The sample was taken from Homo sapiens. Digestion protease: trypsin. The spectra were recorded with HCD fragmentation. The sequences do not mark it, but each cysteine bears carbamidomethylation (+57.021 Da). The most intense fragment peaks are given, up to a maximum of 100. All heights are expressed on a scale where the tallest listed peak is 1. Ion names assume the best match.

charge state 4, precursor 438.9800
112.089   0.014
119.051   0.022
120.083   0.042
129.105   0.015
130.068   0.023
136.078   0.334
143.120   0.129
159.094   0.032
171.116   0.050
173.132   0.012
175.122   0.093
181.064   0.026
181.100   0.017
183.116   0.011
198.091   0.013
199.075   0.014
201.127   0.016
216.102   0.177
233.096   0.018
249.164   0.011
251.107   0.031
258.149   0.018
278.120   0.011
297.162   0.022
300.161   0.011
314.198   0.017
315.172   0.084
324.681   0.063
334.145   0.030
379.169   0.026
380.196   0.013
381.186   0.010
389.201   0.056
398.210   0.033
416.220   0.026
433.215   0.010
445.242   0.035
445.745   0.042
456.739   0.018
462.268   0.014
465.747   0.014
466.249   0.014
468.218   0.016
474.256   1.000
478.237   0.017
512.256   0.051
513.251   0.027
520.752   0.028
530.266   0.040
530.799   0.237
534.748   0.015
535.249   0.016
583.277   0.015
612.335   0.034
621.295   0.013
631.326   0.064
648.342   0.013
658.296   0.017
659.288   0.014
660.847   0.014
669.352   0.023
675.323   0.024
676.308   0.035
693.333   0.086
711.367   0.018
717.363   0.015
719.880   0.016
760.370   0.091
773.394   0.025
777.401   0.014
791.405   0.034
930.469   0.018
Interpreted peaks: 175.122 [y1 +R], 462.268 [y3 +MR], 324.681 [y4++ +W], 777.401 [y5 +E], 389.201 [y5++], 445.745 [y6++ +I], 474.256 [y7++ +G], 530.799 [y8++ +L], 612.335 [y9++ +Y], 669.352 [y10++ +N], 719.880 [y11++ +T], 216.102 [b2 +SQ], 315.172 [b3 +V], 416.220 [b4 +T], 530.266 [b5 +N], 693.333 [b6 +Y], 314.198 [y2-NH3], 445.242 [y3-NH3], 631.326 [y4-NH3], 760.370 [y5-NH3], 380.196 [y5-H2O++], 930.469 [y7-NH3], 465.747 [y7-NH3++], 660.847 [y10-NH3++], 711.367 [y11-NH3++], 198.091 [b2-H2O], 199.075 [b2-NH3], 297.162 [b3-H2O], 398.210 [b4-H2O], 512.256 [b5-H2O], 675.323 [b6-H2O], 676.308 [b6-NH3], 143.120 [int(LG-CO)], 171.116 [int(LG)], 173.132 [int(VT-CO)], 183.116 [int(VT-H2O)], 201.127 [int(VT)], 278.120 [int(NY)], 300.161 [int(GIE)], 379.169 [int(TNY)], 478.237 [int(VTNY)], 112.089 [imm(R-NH3)], 136.078 [imm(Y)], 159.094 [imm(W)], 466.249 [y7-NH3++ 13C]
Candidate sequences:
1) SQVTNYLGIEWMRR, 99%
Molecular formula: C77H121N23O22S | Matched intensity: 85% | Source protein: Glycine amidinotransferase, mitochondrial (GATM, P50440) | Organism: Homo sapiens